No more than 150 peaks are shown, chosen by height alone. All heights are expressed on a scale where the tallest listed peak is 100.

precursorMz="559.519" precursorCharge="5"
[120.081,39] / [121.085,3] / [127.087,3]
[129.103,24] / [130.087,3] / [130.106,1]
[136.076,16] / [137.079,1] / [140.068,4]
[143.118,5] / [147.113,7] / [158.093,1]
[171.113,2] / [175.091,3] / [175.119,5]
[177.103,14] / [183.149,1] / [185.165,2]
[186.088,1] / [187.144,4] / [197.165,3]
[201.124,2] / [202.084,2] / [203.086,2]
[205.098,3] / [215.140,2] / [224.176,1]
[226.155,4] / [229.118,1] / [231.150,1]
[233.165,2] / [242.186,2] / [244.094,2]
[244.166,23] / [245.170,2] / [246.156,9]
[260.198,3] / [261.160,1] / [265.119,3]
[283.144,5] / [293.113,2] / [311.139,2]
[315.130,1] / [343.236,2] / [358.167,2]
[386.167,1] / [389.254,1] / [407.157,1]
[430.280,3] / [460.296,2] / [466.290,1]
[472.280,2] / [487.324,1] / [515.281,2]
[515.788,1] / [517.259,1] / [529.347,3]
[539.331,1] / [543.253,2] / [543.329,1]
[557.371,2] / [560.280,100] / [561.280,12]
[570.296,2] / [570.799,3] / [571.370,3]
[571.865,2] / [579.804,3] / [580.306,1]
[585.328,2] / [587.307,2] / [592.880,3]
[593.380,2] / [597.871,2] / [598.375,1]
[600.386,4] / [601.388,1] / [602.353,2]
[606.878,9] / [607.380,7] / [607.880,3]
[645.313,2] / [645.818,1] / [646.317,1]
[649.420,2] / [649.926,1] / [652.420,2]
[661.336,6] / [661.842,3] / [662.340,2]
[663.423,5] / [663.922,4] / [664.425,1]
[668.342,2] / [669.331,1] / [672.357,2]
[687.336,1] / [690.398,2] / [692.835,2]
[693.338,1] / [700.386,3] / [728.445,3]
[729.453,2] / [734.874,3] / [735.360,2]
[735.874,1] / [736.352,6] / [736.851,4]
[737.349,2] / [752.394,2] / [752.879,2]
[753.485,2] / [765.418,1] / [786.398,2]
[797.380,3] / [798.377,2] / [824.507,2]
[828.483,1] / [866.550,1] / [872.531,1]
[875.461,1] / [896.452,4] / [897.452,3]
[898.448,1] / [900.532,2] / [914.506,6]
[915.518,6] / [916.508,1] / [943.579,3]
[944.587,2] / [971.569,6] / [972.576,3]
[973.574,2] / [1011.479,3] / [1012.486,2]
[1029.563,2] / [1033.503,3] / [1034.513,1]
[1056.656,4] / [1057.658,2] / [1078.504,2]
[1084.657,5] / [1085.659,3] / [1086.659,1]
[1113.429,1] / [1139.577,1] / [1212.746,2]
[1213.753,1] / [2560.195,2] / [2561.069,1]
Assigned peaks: 147.11 (y1 +K), 244.17 (y2 +P), 343.24 (y3 +V), 472.28 (y4 +E), 587.31 (y5 +D), 700.39 (y6 +L), 828.48 (y7 +K), 1029.56 (y9 +NS), 515.28 (y9²⁺), 579.80 (y10²⁺ +E), 661.34 (y11²⁺ +Y), 734.87 (y12²⁺ +F), 242.19 (b2 +KI), 389.25 (b3 +F), 460.30 (b4 +A), 466.29 (b8²⁺), 571.37 (b10²⁺ +PL), 1212.75 (b11 +A), 606.88 (b11²⁺), 663.42 (b12²⁺ +L), 129.10 (y1-H2O), 130.09 (y1-NH3), 226.16 (y2-H2O), 570.80 (y10-H2O²⁺), 224.18 (b2-H2O), 543.33 (b5-H2O), 597.87 (b11-H2O²⁺), 728.45 (b13-NH3²⁺), 407.16 (internal YEN), 120.08 (imm(F)), 136.08 (imm(Y)), 121.09 (imm(F) iso1), 130.11 (y1-H2O iso1), 137.08 (imm(Y) iso1), 245.17 (y2 iso1), 580.31 (y10²⁺ iso1), 598.38 (b11-H2O²⁺ iso1), 607.38 (b11²⁺ iso1), 607.88 (b11²⁺ iso2), 661.84 (y11²⁺ iso1), 662.34 (y11²⁺ iso2), 663.92 (b12²⁺ iso1), 664.43 (b12²⁺ iso2), 1213.75 (b11 iso1)
Suggested sequence: KIFATLTRPLALFYENSKLDEVPK - high
Molecular formula: C131H209N31O36
Monoisotopic mass: 2792.5477 Da
Cleavages seen: 17 of 23
From protein: Telomere-associated protein RIF1 (RIF1, Q5UIP0)
Protein's organism: Homo sapiens

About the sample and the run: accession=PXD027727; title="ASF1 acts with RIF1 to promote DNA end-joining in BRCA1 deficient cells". Organism of origin: Homo sapiens. The sample: strain: HEK293T; material: cells; genotype: SFB tag knock-in at endogenous RIF1 N-terminus; treatment: bait: SFB-RIF1; extract: soluble fraction, tandem affinity purification. The protease used was trypsin. Spectra from Q Exactive HF, fragmentation method HCD.